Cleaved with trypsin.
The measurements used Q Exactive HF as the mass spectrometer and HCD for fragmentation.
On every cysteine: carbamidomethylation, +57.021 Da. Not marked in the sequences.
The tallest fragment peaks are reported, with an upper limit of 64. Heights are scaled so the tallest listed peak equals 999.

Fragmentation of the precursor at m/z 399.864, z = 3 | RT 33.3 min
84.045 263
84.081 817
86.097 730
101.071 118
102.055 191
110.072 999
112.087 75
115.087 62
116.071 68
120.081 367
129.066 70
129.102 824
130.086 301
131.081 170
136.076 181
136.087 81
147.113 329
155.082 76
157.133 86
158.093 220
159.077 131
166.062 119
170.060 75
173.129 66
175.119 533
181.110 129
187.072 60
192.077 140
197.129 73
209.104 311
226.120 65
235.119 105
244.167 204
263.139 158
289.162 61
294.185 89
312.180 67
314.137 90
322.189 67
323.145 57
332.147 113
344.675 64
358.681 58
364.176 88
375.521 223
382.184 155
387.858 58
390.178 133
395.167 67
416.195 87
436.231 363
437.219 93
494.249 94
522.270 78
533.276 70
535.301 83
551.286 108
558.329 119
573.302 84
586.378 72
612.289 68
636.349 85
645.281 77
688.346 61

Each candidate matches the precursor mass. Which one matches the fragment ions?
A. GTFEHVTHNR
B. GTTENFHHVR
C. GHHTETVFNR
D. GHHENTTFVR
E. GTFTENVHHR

Pick C, GHHTETVFNR. For the b and y ions, the match counts are 3 for A, 2 for B, 6 for C, 3 for D and 3 for E.

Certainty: secure
Fragment matches:
m/z 175.119: y1
m/z 289.162: y2
m/z 436.231: y3
m/z 535.301: y4
m/z 636.349: y5
m/z 332.147: b3
m/z 158.093: y1-17
m/z 314.137: b3-18
m/z 645.281: b6-18
m/z 323.145: b6-18^2+
m/z 84.045: imm E-18
m/z 102.055: imm E
m/z 110.072: imm H
m/z 112.087: imm R-17
m/z 120.081: imm F